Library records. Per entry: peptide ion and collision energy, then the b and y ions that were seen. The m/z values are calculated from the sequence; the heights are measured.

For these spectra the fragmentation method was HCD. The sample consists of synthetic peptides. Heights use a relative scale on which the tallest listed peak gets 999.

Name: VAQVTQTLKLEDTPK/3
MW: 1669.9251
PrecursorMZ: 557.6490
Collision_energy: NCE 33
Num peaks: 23
147.113 160 y1+
171.113 749 b2+
244.166 999 y2+
299.171 440 b3+
345.213 500 y3+
398.240 30 b4+
415.735 70 y7++
460.240 140 y4+
472.277 40 y8++
522.800 150 y9++
586.830 150 y10++
589.283 160 y5+
637.354 709 y11++
686.888 669 y12++
702.367 280 y6+
750.917 300 y13++
786.436 450 y14++
830.462 240 y7+
943.546 140 y8+
1044.594 230 y9+
1172.652 90 y10+
1273.700 200 y11+
1372.768 50 y12+

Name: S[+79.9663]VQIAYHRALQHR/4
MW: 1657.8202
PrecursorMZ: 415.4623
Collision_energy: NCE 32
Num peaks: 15
175.119 210 y1+
306.511 60 y7+++
312.178 50 y2+
360.865 80 y8+++
384.544 110 y9+++
390.733 110 y6++
422.239 50 y10+++
440.236 60 y3+
459.262 969 y7++
540.794 430 y8++
553.320 30 y4+
576.313 999 y9++
624.358 90 y5+
632.855 230 y10++
696.884 50 y11++

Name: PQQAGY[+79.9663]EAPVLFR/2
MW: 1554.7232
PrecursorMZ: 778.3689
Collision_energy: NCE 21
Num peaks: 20
175.119 360 y1+
226.119 759 b2+
322.187 140 y2+
354.177 999 b3+
425.214 619 b4+
435.271 180 y3+
631.393 789 y5+
665.813 509 y11++
702.430 330 y6+
725.265 160 b6+
729.842 400 y12++
831.472 370 y7+
854.308 180 b7+
925.345 569 b8+
1074.502 140 y8+
1121.466 170 b10+
1131.523 889 y9+
1202.561 959 y10+
1234.550 200 b11+
1330.619 150 y11+

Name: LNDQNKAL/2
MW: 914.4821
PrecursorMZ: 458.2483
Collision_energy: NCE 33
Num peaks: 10
228.134 290 b2+
331.234 370 y3+
343.161 60 b3+
401.706 40 y7++
471.220 130 b4+
573.336 619 y5+
585.263 90 b5+
688.362 979 y6+
784.395 50 b7+
802.405 999 y7+

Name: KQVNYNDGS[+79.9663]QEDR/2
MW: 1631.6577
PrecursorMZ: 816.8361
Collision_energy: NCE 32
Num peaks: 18
175.119 796 y1+
257.161 637 b2+
290.146 536 y2+
356.229 999 b3+
419.188 275 y3+
470.272 145 b4+
547.247 594 y4+
633.336 347 b5+
747.378 101 b6+
771.267 261 y6+
862.405 724 b7+
886.294 203 y7+
919.427 58 b8+
1000.337 319 y8+
1163.400 304 y9+
1277.443 304 y10+
1343.526 72 b11+
1376.511 362 y11+

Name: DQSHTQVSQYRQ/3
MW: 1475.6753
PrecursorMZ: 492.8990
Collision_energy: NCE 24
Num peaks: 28
147.076 80 y1+
233.624 50 y3++
244.093 330 b2+
285.119 10 b5++
297.653 100 y4++
303.178 130 y2+
331.125 20 b3+
341.169 440 y5++
349.149 430 b6++
398.683 390 b7++
442.199 370 b8++
466.241 759 y3+
468.184 30 b4+
505.257 20 y8++
506.228 50 b9++
569.231 40 b5+
573.786 50 y9++
587.760 10 b10++
594.299 719 y4+
617.302 789 y10++
665.810 90 b11++
681.331 999 y5+
697.290 470 b6+
780.400 130 y6+
796.358 220 b7+
883.390 40 b8+
1009.506 20 y8+
1011.449 10 b9+

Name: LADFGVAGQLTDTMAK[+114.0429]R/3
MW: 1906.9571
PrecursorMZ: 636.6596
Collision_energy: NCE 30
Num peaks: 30
175.119 160 y1+
185.128 420 b2+
300.155 390 b3+
310.171 30 y4++
360.695 30 y5++
417.257 100 y2+
447.224 20 b4+
468.732 20 y7++
488.294 360 y3+
504.245 70 b5+
525.274 60 y8++
603.314 140 b6+
617.814 110 y10++
619.334 290 y4+
653.333 240 y11++
674.351 130 b7+
702.867 80 y12++
720.382 470 y5+
731.372 270 b8+
804.912 100 y14++
835.409 609 y6+
859.431 170 b9+
862.425 150 y15++
897.944 80 y16++
936.457 999 y7+
972.515 40 b10+
1049.541 460 y8+
1177.599 100 y9+
1234.621 250 y10+
1305.658 220 y11+

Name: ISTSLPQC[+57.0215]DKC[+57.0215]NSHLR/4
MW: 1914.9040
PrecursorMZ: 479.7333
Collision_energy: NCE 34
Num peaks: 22
175.119 100 y1+
201.123 120 b2+
288.203 50 y2+
393.687 20 y6++
425.262 50 y3+
457.735 60 y7++
472.215 340 y11+++
509.910 30 y12+++
512.294 70 y4+
515.248 20 y8++
595.264 170 y9++
626.337 70 y5+
659.293 110 y10++
707.819 999 y11++
764.361 80 y12++
786.368 140 y6+
807.877 60 y13++
914.463 70 y7+
1029.489 50 y8+
1189.520 120 y9+
1317.579 10 y10+
1414.631 10 y11+

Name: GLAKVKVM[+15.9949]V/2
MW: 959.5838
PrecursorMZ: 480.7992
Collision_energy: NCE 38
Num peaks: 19
118.086 70 y1+
171.113 999 b2+
242.150 100 b3+
265.122 410 y2+
299.208 190 b6++
348.742 40 b7++
360.228 110 y6++
364.190 230 y3+
370.245 80 b4+
395.746 100 y7++
422.260 30 b8++
452.288 40 y8++
469.313 260 b5+
492.285 509 y4+
591.353 519 y5+
597.408 70 b6+
696.477 90 b7+
719.448 220 y6+
790.486 210 y7+

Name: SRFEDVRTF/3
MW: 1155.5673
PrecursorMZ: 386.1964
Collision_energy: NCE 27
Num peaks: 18
166.086 220 y1+
244.140 519 b2+
260.629 70 b4++
261.655 30 y4++
267.134 90 y2+
318.143 30 b5++
319.169 10 y5++
391.209 410 b3+
423.235 999 y3+
445.728 210 b7++
457.224 10 y7++
496.251 80 b8++
520.251 260 b4+
522.303 739 y4+
535.275 40 y8++
635.278 689 b5+
637.330 699 y5+
766.373 40 y6+

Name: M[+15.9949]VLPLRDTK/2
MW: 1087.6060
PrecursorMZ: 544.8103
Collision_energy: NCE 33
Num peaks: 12
147.113 80 y1+
247.111 330 b2+
248.160 190 y2+
360.195 210 b3+
365.216 60 y6++
421.758 60 y7++
519.289 20 y4+
632.373 20 y5+
729.425 999 y6+
841.460 140 b7+
842.509 470 y7+
941.578 60 y8+

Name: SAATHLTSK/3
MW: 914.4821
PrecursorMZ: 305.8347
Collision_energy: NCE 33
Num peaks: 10
147.113 999 y1+
159.076 390 b2+
234.145 919 y2+
293.171 869 y5++
335.193 919 y3+
343.695 250 y6++
379.214 130 y7++
448.277 679 y4+
585.336 390 y5+
686.383 160 y6+

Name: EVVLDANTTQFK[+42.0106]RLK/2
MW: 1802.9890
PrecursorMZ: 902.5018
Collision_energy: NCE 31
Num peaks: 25
147.113 30 y1+
229.118 999 b2+
260.197 30 y2+
328.187 759 b3+
416.298 190 y3+
441.271 70 b4+
556.298 30 b5+
586.404 80 y4+
589.338 30 y9++
624.857 190 y10++
627.335 60 b6+
682.370 170 y11++
733.472 210 y5+
738.912 300 y12++
788.446 300 y13++
837.981 20 y14++
842.425 20 b8+
861.531 120 y6+
962.578 310 y7+
1063.626 240 y8+
1177.669 450 y9+
1248.706 360 y10+
1363.733 569 y11+
1476.817 330 y12+
1575.885 90 y13+

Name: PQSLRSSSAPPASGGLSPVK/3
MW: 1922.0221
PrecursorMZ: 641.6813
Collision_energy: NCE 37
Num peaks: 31
147.113 190 y1+
226.119 140 b2+
246.181 40 y2+
291.672 20 b5++
313.151 30 b3+
343.234 340 y3+
378.704 50 b7++
422.220 90 b8++
426.235 20 b4+
430.266 210 y4+
456.761 180 y10++
457.738 140 b9++
505.287 400 y11++
506.265 150 b10++
543.350 20 y5+
554.791 20 b11++
582.336 40 b5+
590.309 20 b12++
657.393 130 y7+
671.354 30 y15++
690.847 20 b15++
744.425 280 y8+
747.389 10 b16++
756.400 30 b7+
815.462 290 y9+
843.432 200 b8+
849.463 80 y18++
912.515 669 y10+
914.469 999 b9+
1009.568 140 y11+
1179.612 10 b12+